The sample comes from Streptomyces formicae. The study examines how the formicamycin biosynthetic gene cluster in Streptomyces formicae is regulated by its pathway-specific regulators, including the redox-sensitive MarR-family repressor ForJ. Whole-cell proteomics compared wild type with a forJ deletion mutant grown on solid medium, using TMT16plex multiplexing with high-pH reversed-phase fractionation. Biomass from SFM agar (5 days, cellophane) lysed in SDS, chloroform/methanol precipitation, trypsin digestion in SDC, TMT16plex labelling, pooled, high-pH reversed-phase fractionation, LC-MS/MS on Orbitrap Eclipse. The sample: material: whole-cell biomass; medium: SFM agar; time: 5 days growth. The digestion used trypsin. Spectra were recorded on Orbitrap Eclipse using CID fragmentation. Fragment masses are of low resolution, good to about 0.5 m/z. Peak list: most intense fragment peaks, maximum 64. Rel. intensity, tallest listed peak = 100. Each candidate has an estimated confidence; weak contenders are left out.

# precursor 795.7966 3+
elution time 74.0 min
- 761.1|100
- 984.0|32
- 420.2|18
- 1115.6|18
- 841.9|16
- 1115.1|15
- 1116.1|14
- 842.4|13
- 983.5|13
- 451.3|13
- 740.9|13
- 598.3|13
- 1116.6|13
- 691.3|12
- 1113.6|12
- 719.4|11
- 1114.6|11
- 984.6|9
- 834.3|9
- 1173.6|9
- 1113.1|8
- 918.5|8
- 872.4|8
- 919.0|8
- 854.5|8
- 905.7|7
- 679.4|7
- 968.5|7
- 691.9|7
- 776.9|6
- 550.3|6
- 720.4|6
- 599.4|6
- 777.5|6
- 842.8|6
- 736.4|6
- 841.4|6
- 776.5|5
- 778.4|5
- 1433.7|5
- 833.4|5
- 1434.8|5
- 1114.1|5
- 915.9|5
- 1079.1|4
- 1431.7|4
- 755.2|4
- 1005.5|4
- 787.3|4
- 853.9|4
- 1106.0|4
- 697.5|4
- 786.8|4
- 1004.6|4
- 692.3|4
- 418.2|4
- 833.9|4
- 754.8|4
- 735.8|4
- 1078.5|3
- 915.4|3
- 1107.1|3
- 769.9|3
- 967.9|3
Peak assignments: 451.3: y1 +K[TMTpro]; 550.3: y2 +V; 679.4: y3 +E; 905.7: y5 +IL; 1004.6: y6 +V; 776.5: y8^2 +K[TMTpro]D; 833.9: y9^2 +D; 984.0: y12^2 +PSD; 420.2: b1 +[TMTpro]-D; 719.4: b4 +PSD; 834.3: b5 +D; 740.9: b8^2 +K[TMTpro]DV; 853.9: b10^2 +IL; 918.5: b11^2 +E; 967.9: b12^2 +V; 691.3: b7^2 or a4; 720.4: b4 isotope
Peptide: [TMTpro]-DPSDDK[TMTpro]DVILEVK[TMTpro]
Estimated probability: 99%
Chemical formula: C87[13C]21H180N18[15N]6O34
Error: +2.5 ppm
Explained intensity: 28%
Backbone bonds with an ion: 8 of 12
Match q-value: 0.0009
Observed mass: 2384.368 Da
Order taken from the database: P2-D4, K6-D7